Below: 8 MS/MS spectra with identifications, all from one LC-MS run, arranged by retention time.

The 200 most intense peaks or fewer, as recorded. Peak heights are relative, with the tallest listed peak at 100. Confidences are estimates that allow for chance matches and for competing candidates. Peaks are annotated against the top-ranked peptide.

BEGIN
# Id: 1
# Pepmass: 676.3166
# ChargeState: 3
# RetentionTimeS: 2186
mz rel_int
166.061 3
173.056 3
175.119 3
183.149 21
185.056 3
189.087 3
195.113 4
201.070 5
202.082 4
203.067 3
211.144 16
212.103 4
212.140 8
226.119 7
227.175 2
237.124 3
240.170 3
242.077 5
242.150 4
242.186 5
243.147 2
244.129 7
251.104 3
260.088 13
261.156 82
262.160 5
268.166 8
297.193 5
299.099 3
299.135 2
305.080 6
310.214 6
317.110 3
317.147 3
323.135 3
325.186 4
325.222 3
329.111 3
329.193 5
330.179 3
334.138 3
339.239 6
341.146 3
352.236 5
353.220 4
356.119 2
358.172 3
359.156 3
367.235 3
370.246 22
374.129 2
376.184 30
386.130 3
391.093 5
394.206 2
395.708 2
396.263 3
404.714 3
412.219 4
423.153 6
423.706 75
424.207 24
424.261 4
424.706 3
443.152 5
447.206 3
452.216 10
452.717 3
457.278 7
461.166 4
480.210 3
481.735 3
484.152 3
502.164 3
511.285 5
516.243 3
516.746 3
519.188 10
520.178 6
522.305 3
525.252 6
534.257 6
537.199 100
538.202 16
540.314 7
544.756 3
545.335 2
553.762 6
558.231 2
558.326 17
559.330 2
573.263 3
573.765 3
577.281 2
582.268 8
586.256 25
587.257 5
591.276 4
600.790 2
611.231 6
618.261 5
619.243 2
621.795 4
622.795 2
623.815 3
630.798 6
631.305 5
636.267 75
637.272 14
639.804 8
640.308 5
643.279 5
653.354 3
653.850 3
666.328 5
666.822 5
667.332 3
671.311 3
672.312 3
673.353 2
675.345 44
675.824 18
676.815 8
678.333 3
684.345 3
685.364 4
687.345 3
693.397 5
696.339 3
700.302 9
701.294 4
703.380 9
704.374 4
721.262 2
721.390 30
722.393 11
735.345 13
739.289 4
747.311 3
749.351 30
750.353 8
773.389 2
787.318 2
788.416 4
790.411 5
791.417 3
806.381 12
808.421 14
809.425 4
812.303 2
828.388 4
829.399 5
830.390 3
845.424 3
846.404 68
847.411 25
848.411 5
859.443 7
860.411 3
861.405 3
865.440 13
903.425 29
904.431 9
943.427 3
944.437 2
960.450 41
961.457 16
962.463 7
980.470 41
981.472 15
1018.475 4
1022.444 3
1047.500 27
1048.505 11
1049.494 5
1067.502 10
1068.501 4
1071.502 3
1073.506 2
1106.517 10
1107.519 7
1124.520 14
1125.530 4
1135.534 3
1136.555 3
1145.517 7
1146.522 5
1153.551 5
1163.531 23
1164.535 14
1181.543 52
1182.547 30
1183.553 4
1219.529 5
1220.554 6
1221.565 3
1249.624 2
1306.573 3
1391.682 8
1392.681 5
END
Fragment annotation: y2 +NK (261.156), y3 +N[+0.9840] (376.184), y4 +C[+58.0055] (537.199), y5 +V (636.267), y6 +L (749.351), y7 +P (846.404), y7^2 (423.706), y8 +G (903.425), y8^2 (452.216), y9 +G (960.450), y12 +GDS (1219.529), b2 +KI (242.186), b3 +Q (370.246), b4 +S (457.278), b5 +T (558.326), b6 +Y (721.390), b7 +S (808.421), b7^2 (404.714), b8 +G (865.440), b9 +D (980.470), b10 +S (1067.502), b10^2 (534.257), b11 +G (1124.520), b12 +G (1181.543), b12^2 (591.276), b13^2 +P (639.804), b14 +L (1391.682), b14^2 (696.339), y2-H2O (243.147), y2-NH3 (244.129), y3-H2O (358.172), y3-NH3 (359.156), y4-H2O (519.188), y5-NH3 (619.243), y9-NH3 (943.427), b3-H2O (352.236), b3-NH3 (353.220), b5-H2O (540.314), b6-H2O (703.380), b7-H2O (790.411), b7-H2O^2 (395.708), b9-H2O^2 (481.735), b10-H2O (1049.494), b10-H2O^2 (525.252), b11-H2O (1106.517), b11-H2O^2 (553.762), b12-H2O (1163.531), b12-H2O^2 (582.268), b13-H2O^2 (630.798), b14-H2O^2 (687.345), a6 (693.397), a12 (1153.551), internal GD (173.056), internal PL-CO (183.149), internal DS-H2O (185.056), internal ST (189.087), internal SGG (202.082), internal DS (203.067), internal PL (211.144), internal GGP (212.103), internal SGD-H2O (242.077), internal IQ (242.150), internal YS (251.104), internal SGD (260.088), internal GPL (268.166), internal SGGP (299.135), internal PLV (310.214), internal GDSG (317.110), internal QST (317.147), internal GGPL (325.186), internal GPLV (367.235), internal C[+58.0055]N[+0.9840]N (391.093), internal YSGD (423.153), internal QSTY (480.210), internal PLVC[+58.0055]N[+0.9840] (586.256), internal PLVC[+58.0055]N[+0.9840]N (700.302), y2+i (262.160), y7^2+i (424.207), y7^2+2i (424.706), y8^2+i (452.717), y4+i (538.202), b5+i (559.330), internal PLVC[+58.0055]N[+0.9840]+i (587.257), b13-H2O^2+i (631.305), y5+i (637.272), b13^2+i (640.308), internal PLVC[+58.0055]N[+0.9840]N+i (701.294), b6-H2O+i (704.374), b6+i (722.393), y6+i (750.353), b7-H2O+i (791.417), b7+i (809.425), y7+i (847.411), y7+2i (848.411), y8+i (904.431), y9-NH3+i (944.437), y9+i (961.457), y9+2i (962.463), b9+i (981.472), b10+i (1068.501), b11-H2O+i (1107.519), b11+i (1125.530), b12-H2O+i (1164.535), b12+i (1182.547), b12+2i (1183.553), b14+i (1392.681)
Sequences that fit:
* KIQSTYSGDSGGPLVC[+58.0055]N[+0.9840]NK (confidence 90%)
Measured neutral mass: 2025.928 Da

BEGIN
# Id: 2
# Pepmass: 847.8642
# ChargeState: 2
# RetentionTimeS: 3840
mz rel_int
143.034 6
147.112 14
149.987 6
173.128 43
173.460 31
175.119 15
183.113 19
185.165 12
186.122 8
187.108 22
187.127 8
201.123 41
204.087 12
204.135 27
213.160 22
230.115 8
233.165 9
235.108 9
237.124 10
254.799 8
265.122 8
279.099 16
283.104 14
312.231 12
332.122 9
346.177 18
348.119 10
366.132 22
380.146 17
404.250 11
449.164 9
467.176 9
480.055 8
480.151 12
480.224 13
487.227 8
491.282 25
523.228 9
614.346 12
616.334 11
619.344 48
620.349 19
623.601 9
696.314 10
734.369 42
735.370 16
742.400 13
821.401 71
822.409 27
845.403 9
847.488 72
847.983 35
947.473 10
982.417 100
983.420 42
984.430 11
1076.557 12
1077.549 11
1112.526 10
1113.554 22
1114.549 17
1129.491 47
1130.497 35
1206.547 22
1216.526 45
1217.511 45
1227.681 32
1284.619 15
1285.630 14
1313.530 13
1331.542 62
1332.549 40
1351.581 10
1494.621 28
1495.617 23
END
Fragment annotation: y1 +K (147.112), y2 +G (204.135), y4 +SI (404.250), y5 +S (491.282), y7 +GA (619.344), y8 +N[+0.9840] (734.369), y9 +S (821.401), y10 +C[+58.0055] (982.417), y11 +F (1129.491), y12 +S (1216.526), y13 +D (1331.542), y14 +Y (1494.621), b2 +VT (201.123), y2-H2O (186.122), y2-NH3 (187.108), y13-H2O (1313.530), b2-H2O (183.113), b3-H2O (346.177), a2 (173.128), internal SF (235.108), internal TY-CO (237.124), internal TY (265.122), internal YD (279.099), internal YDS-H2O (348.119), internal YDS (366.132), internal TYD (380.146), internal TYDS (467.176), y7+i (620.349), y8+i (735.370), y9+i (822.409), y10+i (983.420), y10+2i (984.430), y11+i (1130.497), y12+i (1217.511), y13+i (1332.549), y14+i (1495.617)
Sequences that fit:
* VTYDSFC[+58.0055]SN[+0.9840]GASSIGK (confidence 90%)
Measured neutral mass: 1693.714 Da

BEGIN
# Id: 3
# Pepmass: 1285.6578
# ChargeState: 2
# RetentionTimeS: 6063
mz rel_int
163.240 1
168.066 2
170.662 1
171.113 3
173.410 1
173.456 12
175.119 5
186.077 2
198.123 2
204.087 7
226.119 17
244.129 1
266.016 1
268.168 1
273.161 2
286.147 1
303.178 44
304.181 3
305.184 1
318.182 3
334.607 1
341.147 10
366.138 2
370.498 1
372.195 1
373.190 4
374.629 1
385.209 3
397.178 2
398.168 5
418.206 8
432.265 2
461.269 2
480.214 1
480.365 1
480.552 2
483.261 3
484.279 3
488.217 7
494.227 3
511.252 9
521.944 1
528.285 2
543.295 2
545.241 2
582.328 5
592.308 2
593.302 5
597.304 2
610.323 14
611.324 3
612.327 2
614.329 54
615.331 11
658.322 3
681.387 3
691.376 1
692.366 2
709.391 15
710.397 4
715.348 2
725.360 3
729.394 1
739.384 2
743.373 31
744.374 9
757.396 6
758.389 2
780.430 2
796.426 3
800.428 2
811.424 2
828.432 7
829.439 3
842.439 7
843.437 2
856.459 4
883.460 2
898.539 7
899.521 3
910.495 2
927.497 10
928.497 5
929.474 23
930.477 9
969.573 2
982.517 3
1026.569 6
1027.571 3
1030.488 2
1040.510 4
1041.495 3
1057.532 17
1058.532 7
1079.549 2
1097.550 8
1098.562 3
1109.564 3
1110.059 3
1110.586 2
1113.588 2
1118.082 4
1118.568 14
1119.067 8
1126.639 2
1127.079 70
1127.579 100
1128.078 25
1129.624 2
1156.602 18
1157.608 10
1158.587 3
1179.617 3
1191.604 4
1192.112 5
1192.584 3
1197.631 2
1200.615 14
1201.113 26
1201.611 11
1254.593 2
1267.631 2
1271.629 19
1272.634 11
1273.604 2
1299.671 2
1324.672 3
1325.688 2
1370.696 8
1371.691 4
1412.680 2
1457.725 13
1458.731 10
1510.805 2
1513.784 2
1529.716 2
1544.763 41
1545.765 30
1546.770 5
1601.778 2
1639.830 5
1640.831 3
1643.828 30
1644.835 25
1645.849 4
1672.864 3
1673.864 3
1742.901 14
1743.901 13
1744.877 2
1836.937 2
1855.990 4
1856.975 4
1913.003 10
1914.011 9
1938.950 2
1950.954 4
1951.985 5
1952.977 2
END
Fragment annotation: y1 +R (175.119), y2 +Q (303.178), y3 +D (418.206), y5 +PV (614.329), y6 +E (743.373), y7 +V (842.439), y8 +S (929.474), y9 +Q (1057.532), y10 +V (1156.602), y11 +D (1271.629), y12 +V (1370.696), y13 +S (1457.725), y14 +S (1544.763), y15 +V (1643.828), y16 +V (1742.901), y17 +L (1855.990), y18 +G (1913.003), y21^2 +PQN[Deamidated] (1127.079), b2 +AV (171.113), b3 +F (318.182), b5 +PQ (543.295), b6 +N[Deamidated] (658.322), b7 +G (715.348), b8 +L (828.432), b9 +V (927.497), b10 +V (1026.569), b11 +S (1113.588), b15 (1513.784), y5-NH3 (597.304), y6-H2O (725.360), y9-NH3 (1040.510), y11-NH3 (1254.593), y21-H2O^2 (1118.082), y21-NH3^2 (1118.568), y22-H2O^2 (1191.604), a8 (800.428), internal PQ-CO (198.123), internal PQ (226.119), internal PQN[Deamidated] (341.147), internal FPQ (373.190), internal N[Deamidated]GLV (385.209), internal PQN[Deamidated]G (398.168), internal FPQN[Deamidated] (488.217), internal PQN[Deamidated]GL (511.252), internal PQN[Deamidated]GLV (610.323), y2+i (304.181), y2+2i (305.184), internal PQN[Deamidated]GLV+i (611.324), internal PQN[Deamidated]GLV+2i (612.327), y5+i (615.331), y6+i (744.374), b8+i (829.439), y7+i (843.437), b9+i (928.497), y8+i (930.477), b10+i (1027.571), y9+i (1058.532), y21-NH3^2+i (1119.067), y21^2+i (1127.579), y21^2+2i (1128.078), y10+i (1157.608), y22-H2O^2+i (1192.112), y11+i (1272.634), y12+i (1371.691), y13+i (1458.731), y14+i (1545.765), y14+2i (1546.770), y15+i (1644.835), y15+2i (1645.849), y16+i (1743.901), y16+2i (1744.877), y17+i (1856.975), y18+i (1914.011)
Sequences that fit:
* AVFPQN[Deamidated]GLVVSSVDVQSVEPVDQR (confidence 98%)
Monoisotopic mass: 2569.3024 Da
Share of listed intensity explained: 76%
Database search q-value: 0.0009
Measured neutral mass: 2569.301 Da
Order taken from the database: A1-V2, P4-Q5, P20-V21

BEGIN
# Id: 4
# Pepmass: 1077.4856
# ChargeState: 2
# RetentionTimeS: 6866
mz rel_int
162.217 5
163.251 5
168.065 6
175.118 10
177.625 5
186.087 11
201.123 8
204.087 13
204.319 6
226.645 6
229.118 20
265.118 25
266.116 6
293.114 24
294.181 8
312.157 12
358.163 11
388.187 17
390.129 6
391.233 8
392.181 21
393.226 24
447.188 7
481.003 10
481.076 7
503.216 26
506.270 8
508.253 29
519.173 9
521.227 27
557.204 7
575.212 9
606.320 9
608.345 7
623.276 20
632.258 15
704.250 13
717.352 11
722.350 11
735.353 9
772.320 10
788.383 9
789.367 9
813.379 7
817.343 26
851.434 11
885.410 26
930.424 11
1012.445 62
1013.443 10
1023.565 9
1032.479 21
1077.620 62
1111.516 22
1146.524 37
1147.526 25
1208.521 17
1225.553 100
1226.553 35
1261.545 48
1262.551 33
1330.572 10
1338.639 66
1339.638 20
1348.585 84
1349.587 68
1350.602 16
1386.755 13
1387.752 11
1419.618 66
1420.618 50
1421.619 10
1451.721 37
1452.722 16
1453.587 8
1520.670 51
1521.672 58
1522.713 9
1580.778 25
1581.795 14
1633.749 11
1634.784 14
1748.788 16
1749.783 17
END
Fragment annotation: y1 +R (175.118), y3 +FA (393.226), y4 +D (508.253), y5 +D (623.276), y6 +V (722.350), y7 +Y (885.410), y8 +F (1032.479), y9 +N (1146.524), y10 +N[Deamidated] (1261.545), y11 +S (1348.585), y12 +A (1419.618), y13 +T (1520.670), y14 +L (1633.749), y15 +D (1748.788), b2 +EY (293.114), b4 +LD (521.227), b6 +LT (735.353), y11-H2O (1330.572), b3-H2O (388.187), b4-H2O (503.216), b6-H2O (717.352), b7-H2O (788.383), a2 (265.118), internal LD-CO (201.123), internal LD (229.118), internal YLD (392.181), a2+i (266.116), y9+i (1147.526), y10+i (1262.551), y11+i (1349.587), y11+2i (1350.602), y12+i (1420.618), y12+2i (1421.619), y13+i (1521.672), y15+i (1749.783)
Sequences that fit:
* EYLDLTASN[Deamidated]NFYVDDFAR (confidence 98%)
Monoisotopic mass: 2152.9589 Da
Share of listed intensity explained: 53%
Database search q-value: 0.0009
Measured neutral mass: 2152.957 Da
Order taken from the database: E1-Y2, F16-A17

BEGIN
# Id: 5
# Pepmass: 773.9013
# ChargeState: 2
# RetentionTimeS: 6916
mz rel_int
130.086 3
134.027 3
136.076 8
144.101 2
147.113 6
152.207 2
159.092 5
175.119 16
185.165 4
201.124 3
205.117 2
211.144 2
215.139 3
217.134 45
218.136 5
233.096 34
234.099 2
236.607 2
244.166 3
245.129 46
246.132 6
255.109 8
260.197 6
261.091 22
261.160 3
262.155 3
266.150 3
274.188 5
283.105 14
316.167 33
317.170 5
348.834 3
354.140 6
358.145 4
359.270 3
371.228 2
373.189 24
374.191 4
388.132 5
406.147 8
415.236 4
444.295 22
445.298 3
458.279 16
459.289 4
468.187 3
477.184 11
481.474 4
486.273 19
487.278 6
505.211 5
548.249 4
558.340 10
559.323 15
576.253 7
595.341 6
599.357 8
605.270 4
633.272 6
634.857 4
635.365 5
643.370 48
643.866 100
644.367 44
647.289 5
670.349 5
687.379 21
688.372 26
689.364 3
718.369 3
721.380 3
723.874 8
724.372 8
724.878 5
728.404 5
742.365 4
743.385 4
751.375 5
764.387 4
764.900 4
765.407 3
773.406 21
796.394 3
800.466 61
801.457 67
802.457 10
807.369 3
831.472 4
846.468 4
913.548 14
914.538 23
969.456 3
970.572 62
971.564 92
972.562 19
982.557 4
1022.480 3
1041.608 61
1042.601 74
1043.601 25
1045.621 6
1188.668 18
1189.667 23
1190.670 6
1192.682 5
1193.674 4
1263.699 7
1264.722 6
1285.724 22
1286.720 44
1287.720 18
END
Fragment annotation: y1 +R (175.119), y2 +V (274.188), y4 +GI (444.295), y5 +N[+0.9840] (559.323), y6 +E (688.372), y7 +L (801.457), y8 +I (914.538), y9 +G (971.564), y9^2 (486.273), y10 +A (1042.601), y11 +F (1189.667), y11^2 (595.341), y12 +P (1286.720), y12^2 (643.866), b2 +VC[+58.0055] (261.091), b3 +P (358.145), b4 +F (505.211), b5 +A (576.253), b6 +G (633.272), y6-H2O (670.349), y12-H2O^2 (634.857), y12-NH3^2 (635.365), a2 (233.096), a5 (548.249), a6 (605.270), prec-H2O^2 (764.900), internal PF-CO (217.134), internal PF (245.129), internal PFA (316.167), internal PFAG (373.189), internal C[+58.0055]PF (406.147), internal C[+58.0055]PFA (477.184), internal PFAGIL (599.357), internal PF-CO+i (218.136), a2+i (234.099), internal PF+i (246.132), internal PFA+i (317.170), internal PFAG+i (374.191), y4+i (445.298), y12^2+i (644.367), y6+i (689.364), prec-H2O^2+i (765.407), y7+i (802.457), y9+i (972.562), y10+i (1043.601), y11+i (1190.670), y12+i (1287.720)
Sequences that fit:
* VC[+58.0055]PFAGILEN[+0.9840]GIVR (confidence 90%)
Measured neutral mass: 1545.788 Da

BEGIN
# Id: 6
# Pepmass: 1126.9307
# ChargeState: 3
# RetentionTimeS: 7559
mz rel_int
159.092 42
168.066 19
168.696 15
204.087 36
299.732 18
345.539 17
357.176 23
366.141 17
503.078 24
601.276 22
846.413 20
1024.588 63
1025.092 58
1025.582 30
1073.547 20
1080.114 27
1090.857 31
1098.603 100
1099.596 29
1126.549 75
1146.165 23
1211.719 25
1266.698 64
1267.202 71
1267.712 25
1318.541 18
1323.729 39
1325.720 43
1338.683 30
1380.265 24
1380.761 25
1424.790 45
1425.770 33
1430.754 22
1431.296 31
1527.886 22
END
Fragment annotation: y9 (1098.603), y10 +L (1211.719), y11 +N (1325.720), y12 +V (1424.790), y18^2 (1024.588), y22^2 (1266.698), y24^2 +NI (1380.265), y25^2 +T (1430.754), b7 (846.413), y19-NH3^2 (1080.114), b5-H2O (601.276), internal INE (357.176), Imm-W (159.092), y18^2+i (1025.092), y18^2+2i (1025.582), y9+i (1099.596), y22^2+i (1267.202), y22^2+2i (1267.712), y24^2+i (1380.761), y12+i (1425.770)
Sequences that fit:
* ETWTTNINEIQPSVLQVVNLPIVERPVC[+58.0055]K via the M+1 peak (confidence 90%)
Measured neutral mass: 3377.770 Da (M+1 peak)

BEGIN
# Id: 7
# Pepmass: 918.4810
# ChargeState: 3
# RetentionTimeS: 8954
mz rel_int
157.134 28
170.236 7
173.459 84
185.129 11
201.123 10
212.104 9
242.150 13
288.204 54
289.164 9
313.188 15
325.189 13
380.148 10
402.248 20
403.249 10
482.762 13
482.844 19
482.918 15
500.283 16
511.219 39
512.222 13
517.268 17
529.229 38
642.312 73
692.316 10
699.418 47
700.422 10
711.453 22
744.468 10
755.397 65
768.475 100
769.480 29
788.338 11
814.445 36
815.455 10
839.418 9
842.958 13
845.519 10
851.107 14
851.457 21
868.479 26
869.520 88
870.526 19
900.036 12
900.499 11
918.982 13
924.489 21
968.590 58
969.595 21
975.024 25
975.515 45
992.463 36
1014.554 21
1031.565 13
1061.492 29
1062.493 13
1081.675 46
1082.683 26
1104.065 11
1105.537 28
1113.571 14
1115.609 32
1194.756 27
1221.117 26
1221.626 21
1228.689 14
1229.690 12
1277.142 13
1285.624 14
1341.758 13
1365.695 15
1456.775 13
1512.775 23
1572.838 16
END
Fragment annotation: y2 +LR (288.204), y4 +PD (500.283), y6 +AK (699.418), y7 +N[Deamidated] (814.445), y9 +SI (1014.554), y10 +T (1115.609), y11 +L (1228.689), y12 +L (1341.758), y13 +D (1456.775), y15^2 +ID (842.958), y16^2 +Y (924.489), y17^2 +T (975.024), y18^2 +I (1031.565), y21^2 +TDY (1221.117), b2 +AL (185.129), b3 +Q (313.188), b6 +TDY (692.316), y19-H2O^2 (1104.065), a2 (157.134), internal TDY (380.148), y6+i (700.422), y7+i (815.455), y17^2+i (975.515), y21^2+i (1221.626), y11+i (1229.690)
Sequences that fit:
* ALQTDYITYIDDLLTSIN[Deamidated]AKPDLR (confidence 99%)
Monoisotopic mass: 2752.4171 Da
Share of listed intensity explained: 30%
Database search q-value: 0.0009
Measured neutral mass: 2752.421 Da
Order taken from the database: A1-L2, T4-Y6, I10-D11, S16-I17, A19-K20, P21-D22, L23-R24

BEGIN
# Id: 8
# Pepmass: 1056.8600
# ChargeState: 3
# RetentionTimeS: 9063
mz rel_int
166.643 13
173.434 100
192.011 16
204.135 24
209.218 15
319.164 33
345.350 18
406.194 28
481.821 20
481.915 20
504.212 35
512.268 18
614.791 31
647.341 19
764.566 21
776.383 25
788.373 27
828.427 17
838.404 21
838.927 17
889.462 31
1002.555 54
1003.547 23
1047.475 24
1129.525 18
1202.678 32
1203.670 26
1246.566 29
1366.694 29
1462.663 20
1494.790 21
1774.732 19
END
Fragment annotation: y2 +GK (204.135), y3 +N[Deamidated] (319.164), y4 +S (406.194), y6 +QL (647.341), y7 +E (776.383), y8 +I (889.462), y9 +I (1002.555), y11 +SI (1202.678), y13 +EY (1494.790), b5 (504.212), b12 (1246.566), b14 +TD (1462.663), b11-H2O (1129.525), y9+i (1003.547), y11+i (1203.670)
Sequences that fit:
* VGEM[Oxidation]APPNAYTVTDLVEYSIIIEQLSN[Deamidated]GK (confidence 90%)
Monoisotopic mass: 3167.5584 Da
Share of listed intensity explained: 50%
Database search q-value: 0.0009
Measured neutral mass: 3167.558 Da
Order taken from the database: V1-A5, P6-V12, T13-D14, L15-V16, E17-Y18, S19-I20, Q24-L25, G28-K29

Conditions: The sample was sourced from Mus musculus. Sample details: material: placental extracellular vesicles; time: embryonic day 10.5; extract: size exclusion chromatography EVs, gel band. enzyme=trypsin. Instrument for these spectra: Orbitrap Fusion.